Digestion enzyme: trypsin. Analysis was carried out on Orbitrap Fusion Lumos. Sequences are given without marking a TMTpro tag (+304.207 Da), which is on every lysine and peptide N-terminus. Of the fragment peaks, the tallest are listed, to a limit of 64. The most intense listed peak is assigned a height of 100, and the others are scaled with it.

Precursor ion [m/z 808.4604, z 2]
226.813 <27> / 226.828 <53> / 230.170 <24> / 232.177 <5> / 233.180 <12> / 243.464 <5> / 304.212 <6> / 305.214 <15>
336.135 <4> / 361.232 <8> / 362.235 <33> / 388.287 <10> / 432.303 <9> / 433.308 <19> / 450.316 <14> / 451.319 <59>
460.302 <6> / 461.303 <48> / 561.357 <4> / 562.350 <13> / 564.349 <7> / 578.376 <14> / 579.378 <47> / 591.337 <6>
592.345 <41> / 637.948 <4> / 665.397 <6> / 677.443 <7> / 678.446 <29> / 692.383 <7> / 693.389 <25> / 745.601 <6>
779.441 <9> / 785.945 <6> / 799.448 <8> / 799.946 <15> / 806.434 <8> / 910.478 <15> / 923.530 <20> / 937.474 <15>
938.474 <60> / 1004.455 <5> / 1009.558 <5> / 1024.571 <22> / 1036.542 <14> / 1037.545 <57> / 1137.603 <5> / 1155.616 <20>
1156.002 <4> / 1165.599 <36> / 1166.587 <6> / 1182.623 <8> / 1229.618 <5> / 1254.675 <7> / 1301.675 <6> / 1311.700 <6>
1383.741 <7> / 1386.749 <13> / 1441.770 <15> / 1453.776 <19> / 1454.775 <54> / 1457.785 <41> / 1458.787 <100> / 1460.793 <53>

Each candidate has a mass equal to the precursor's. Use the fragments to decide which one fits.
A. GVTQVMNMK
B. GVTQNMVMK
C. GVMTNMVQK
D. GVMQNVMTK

C - GVMTNMVQK.

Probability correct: 0.99
Peak labels: 305.214: cleaved tag, 362.235: b1, 433.308: a2, 451.319: y1, 461.303: b2, 562.350: y2-NH3, 564.349: a3, 579.378: y2, 592.345: b3, 665.397: a4, 678.446: y3, 693.389: b4, 799.448: p-H2O++, 799.946: p-NH3++, 910.478: a6, 923.530: y5, 938.474: b6, 1024.571: y6, 1037.545: b7, 1137.603: y7-H2O, 1155.616: y7, 1165.599: b8, 1254.675: y8